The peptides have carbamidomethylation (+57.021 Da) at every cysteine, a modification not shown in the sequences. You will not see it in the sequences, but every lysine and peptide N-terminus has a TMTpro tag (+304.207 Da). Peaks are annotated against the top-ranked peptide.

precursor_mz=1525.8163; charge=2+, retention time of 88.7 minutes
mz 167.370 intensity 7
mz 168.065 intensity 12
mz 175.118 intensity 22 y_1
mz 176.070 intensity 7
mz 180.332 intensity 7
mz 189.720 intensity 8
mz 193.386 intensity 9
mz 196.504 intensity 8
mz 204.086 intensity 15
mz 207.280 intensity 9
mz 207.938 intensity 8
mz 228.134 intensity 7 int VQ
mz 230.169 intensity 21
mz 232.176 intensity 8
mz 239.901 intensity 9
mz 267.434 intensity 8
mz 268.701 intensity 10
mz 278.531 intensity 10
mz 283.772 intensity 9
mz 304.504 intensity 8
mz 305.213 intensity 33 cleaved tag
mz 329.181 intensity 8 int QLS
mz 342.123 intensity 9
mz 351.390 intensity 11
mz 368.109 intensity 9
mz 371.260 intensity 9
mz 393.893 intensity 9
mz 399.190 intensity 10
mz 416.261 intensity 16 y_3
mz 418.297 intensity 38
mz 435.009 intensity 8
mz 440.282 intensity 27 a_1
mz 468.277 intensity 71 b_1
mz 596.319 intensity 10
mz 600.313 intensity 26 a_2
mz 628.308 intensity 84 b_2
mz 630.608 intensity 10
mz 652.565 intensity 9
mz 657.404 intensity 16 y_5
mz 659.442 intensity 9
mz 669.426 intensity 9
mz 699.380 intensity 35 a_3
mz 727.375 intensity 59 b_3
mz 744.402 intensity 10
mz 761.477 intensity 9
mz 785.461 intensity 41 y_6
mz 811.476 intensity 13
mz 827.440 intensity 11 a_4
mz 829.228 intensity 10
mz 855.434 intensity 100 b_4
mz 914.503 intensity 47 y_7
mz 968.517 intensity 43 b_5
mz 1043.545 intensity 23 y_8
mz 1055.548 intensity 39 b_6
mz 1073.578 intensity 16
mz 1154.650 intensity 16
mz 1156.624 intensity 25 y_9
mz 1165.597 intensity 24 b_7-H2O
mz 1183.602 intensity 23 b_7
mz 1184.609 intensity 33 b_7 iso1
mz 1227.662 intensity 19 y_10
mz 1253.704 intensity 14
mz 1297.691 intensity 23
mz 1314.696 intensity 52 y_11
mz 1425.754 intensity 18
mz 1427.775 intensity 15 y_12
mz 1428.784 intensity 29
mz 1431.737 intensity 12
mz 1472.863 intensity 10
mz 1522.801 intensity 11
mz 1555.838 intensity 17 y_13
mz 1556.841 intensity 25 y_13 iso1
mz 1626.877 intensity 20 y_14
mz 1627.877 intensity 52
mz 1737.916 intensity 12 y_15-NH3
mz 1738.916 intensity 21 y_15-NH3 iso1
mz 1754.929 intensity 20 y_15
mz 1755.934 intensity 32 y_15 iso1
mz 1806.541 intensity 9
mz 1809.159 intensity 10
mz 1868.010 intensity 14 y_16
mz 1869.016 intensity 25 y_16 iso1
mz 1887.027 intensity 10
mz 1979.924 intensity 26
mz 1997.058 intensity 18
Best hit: YCVQLSQIQAQISALEEQLQQIR, 99%
Modified residues: only the fixed ones
Formula: C126[13C]7H221N35[15N]2O42S
Calculated mass: 3049.6191 Da
Error: -0.3 ppm
Share of listed intensity explained: 63%
Bond coverage: 20 of 22
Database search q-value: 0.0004
Protein's organism: Homo sapiens
Observed mass: 3049.618 Da
Order not fixed by the main ion series: L19-Q20, Q21-I22

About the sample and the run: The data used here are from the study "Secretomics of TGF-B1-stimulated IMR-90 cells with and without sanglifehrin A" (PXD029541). The specimen is from Homo sapiens. Sample details: strain: IMR-90; material: lung fibroblast culture supernatant (secretome); method: TMT multiplexed, Orbitrap Fusion Lumos; extract: tryptic peptides. enzyme=trypsin.